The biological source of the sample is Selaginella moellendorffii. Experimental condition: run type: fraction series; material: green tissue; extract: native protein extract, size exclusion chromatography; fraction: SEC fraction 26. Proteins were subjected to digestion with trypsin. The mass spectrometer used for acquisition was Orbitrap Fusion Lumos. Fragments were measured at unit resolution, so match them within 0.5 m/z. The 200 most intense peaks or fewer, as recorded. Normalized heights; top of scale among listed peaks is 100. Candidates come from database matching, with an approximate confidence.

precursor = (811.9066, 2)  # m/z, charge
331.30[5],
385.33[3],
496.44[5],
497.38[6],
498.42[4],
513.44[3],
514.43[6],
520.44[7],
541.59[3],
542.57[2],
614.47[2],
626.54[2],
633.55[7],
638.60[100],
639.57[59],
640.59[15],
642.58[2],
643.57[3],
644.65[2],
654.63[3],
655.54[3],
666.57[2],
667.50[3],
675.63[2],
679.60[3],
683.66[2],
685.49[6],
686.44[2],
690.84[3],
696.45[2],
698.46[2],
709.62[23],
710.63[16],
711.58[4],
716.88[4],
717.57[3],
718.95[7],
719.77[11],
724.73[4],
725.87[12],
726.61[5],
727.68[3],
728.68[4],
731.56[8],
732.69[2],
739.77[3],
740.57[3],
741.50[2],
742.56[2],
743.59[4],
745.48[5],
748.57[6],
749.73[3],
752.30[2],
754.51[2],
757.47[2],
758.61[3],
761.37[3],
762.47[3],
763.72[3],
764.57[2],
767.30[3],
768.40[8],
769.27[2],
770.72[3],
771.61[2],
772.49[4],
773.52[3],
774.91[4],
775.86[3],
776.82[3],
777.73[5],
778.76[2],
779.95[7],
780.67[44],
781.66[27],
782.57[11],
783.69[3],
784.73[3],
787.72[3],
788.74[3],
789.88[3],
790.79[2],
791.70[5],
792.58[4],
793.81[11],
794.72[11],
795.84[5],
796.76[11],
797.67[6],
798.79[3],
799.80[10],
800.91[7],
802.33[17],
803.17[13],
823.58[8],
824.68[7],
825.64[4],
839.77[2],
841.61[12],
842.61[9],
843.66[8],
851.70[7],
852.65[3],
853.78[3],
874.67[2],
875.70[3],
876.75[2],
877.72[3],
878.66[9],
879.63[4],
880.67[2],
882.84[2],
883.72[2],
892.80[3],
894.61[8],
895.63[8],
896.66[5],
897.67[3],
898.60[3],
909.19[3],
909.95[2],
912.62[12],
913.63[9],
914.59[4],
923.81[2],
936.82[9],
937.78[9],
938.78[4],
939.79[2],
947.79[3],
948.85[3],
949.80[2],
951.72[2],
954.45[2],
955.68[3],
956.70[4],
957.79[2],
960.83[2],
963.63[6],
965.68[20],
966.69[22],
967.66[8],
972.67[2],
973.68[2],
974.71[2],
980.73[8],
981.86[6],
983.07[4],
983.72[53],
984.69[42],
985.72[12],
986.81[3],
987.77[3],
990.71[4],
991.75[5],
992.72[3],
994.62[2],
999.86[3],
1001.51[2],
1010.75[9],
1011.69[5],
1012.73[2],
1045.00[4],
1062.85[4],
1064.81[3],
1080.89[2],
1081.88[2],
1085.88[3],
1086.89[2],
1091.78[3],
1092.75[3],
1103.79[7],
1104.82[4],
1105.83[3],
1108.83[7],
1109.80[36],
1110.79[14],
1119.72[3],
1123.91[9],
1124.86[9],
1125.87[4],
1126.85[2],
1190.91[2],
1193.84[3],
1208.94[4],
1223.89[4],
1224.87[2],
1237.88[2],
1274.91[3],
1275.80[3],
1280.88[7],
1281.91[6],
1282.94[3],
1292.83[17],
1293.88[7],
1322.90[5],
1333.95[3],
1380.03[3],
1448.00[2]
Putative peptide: TAQNVEEAFINTASK
Certainty: 90%
Alternatives: none
Theoretical neutral mass: 1621.7948 Da | Bond coverage: 3 of 14 | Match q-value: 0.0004 | Protein's organism: Selaginella moellendorffii | Neutral mass: 1621.799 Da | Order not fixed by the main ion series: T1-A2, Q3-V5, E6-A8, F9-K15
Explained peaks: 725.87: y13++ | 780.67: y7 | 781.66: y7 iso1 | 1109.80: y10 | 1110.79: y10 iso1